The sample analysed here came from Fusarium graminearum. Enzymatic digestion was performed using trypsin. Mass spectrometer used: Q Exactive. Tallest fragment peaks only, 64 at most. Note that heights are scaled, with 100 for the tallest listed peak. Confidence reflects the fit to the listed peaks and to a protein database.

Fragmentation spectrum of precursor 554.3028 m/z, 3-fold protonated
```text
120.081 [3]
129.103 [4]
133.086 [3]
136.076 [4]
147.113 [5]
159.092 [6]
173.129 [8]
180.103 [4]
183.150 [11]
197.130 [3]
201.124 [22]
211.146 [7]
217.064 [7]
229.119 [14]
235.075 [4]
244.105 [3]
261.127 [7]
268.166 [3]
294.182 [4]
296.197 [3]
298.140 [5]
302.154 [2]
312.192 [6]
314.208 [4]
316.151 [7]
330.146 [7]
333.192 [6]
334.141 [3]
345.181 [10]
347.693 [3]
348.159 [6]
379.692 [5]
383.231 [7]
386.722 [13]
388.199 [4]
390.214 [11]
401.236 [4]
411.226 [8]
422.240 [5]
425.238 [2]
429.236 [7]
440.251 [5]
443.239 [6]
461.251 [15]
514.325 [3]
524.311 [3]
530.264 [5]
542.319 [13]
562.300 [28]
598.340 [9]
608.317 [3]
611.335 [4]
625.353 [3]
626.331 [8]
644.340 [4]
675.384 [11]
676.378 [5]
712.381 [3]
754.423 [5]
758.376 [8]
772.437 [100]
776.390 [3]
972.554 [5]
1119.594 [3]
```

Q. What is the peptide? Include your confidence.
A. VESILM(+15.99)SLPLTAGWK [0.99]

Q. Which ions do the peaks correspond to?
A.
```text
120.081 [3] unassigned
129.103 [4] y1-H2O
133.086 [3] unassigned
136.076 [4] unassigned
147.113 [5] y1
159.092 [6] imm W
173.129 [8] unassigned
180.103 [4] unassigned
183.150 [11] int LP-CO
197.130 [3] unassigned
201.124 [22] a2
211.146 [7] int LP
217.064 [7] int M(+15.99)S-H2O
229.119 [14] b2
235.075 [4] int M(+15.99)S
244.105 [3] unassigned
261.127 [7] int LM(+15.99)
268.166 [3] unassigned
294.182 [4] int PLT-H2O
296.197 [3] int SIL-H2O
298.140 [5] b3-H2O
302.154 [2] unassigned
312.192 [6] int PLT
314.208 [4] int SIL
316.151 [7] b3
330.146 [7] int LM(+15.99)S-H2O
333.192 [6] y2
334.141 [3] unassigned
345.181 [10] unassigned
347.693 [3] unassigned
348.159 [6] int LM(+15.99)S
379.692 [5] unassigned
383.231 [7] int PLTA
386.722 [13] y7^2+
388.199 [4] unassigned
390.214 [11] y3
401.236 [4] unassigned
411.226 [8] b4-H2O
422.240 [5] unassigned
425.238 [2] unassigned
429.236 [7] b4
440.251 [5] int PLTAG
443.239 [6] y4-H2O
461.251 [15] y4
514.325 [3] a5
524.311 [3] b5-H2O
530.264 [5] unassigned
542.319 [13] b5
562.300 [28] y5
598.340 [9] unassigned
608.317 [3] unassigned
611.335 [4] unassigned
625.353 [3] b6-CH4SO
626.331 [8] int PLTAGW
644.340 [4] unassigned
675.384 [11] y6
676.378 [5] unassigned
712.381 [3] unassigned
754.423 [5] y7-H2O
758.376 [8] b7-H2O
772.437 [100] y7
776.390 [3] b7
972.554 [5] y9
1119.594 [3] y10
```

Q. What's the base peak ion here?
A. The ion y7 gives the peak at m/z 772.437; it corresponds to the last 7 residues (PLTAGWK), charge 1+.

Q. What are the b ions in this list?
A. b2, b3, b4, b5 and b7.

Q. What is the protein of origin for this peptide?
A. coproporphyrinogen oxidase (MDCFG202_LOCUS117588, A0A8H3JSV0, Gibberella zeae), residues 369 to 383; it is shared, with other genes numbering 1.